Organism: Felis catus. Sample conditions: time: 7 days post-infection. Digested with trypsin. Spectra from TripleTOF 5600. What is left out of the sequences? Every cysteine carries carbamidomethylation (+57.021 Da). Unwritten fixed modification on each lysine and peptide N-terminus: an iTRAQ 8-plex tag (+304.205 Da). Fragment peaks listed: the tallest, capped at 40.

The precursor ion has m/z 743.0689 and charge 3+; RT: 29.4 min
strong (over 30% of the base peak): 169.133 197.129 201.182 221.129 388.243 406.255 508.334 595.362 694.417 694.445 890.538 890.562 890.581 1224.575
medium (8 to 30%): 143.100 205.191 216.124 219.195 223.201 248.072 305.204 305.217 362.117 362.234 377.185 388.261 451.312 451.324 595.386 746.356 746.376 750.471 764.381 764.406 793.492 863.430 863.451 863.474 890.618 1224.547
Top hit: TPCTVSCNIPVVSGK - very strong, 99%
Molecular formula: C81[13C]14H163N25[15N]2O29S2
Mass error: -5.1 ppm
Source protein: Fibrinogen beta chain (FGB, A0ABI7Z0Z5)
Taxon: Felis catus
Neutral mass: 2226.185 Da
Fragment matches:
- y5-H2O^2, 388.24
- b1, 406.26
- y1, 451.32
- y2, 508.33
- y3, 595.36
- y4, 694.45
- b4-H2O, 746.38
- b4, 764.38
- y5, 793.49
- b5, 863.45
- y6, 890.56
- b8, 1224.58